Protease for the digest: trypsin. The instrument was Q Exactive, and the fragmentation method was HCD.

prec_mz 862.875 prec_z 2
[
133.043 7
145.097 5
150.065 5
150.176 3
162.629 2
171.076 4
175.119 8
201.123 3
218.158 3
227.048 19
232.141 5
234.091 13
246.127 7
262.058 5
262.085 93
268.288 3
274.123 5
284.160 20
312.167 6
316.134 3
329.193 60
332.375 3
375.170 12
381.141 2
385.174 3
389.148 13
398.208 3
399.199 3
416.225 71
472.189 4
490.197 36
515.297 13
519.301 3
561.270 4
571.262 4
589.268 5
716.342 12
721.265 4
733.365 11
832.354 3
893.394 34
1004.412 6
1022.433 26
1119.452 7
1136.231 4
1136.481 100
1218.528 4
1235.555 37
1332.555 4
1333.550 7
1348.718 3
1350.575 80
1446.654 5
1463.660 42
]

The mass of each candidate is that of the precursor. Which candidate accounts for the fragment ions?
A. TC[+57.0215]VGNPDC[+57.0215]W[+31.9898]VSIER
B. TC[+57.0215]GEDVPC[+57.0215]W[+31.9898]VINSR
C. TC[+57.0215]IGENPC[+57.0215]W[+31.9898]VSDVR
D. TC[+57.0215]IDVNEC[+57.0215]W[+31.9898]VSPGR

Select D (TC[+57.0215]IDVNEC[+57.0215]W[+31.9898]VSPGR). How many b and y ions does each candidate match? 3 for A, 3 for B, 5 for C and 17 for D.

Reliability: 0.90
Assigned peaks: 175.12: y1, 232.14: y2, 329.19: y3, 416.23: y4, 515.30: y5, 733.37: y6, 893.39: y7, 1022.43: y8, 1136.48: y9, 1235.56: y10, 1350.58: y11, 1463.66: y12, 262.09: b2, 375.17: b3, 490.20: b4, 589.27: b5, 832.35: b7, 312.17: y3-NH3, 399.20: y4-NH3, 716.34: y6-NH3, 1119.45: y9-NH3, 1218.53: y10-NH3, 1332.56: y11-H2O, 1333.55: y11-NH3, 472.19: b4-H2O, 571.26: b5-H2O, 234.09: a2, 561.27: a5, 246.13: int. C[+57.0215]I-CO, 274.12: int. C[+57.0215]I, 284.16: int. VSP, 389.15: int. C[+57.0215]ID, 133.04: imm(C(cam))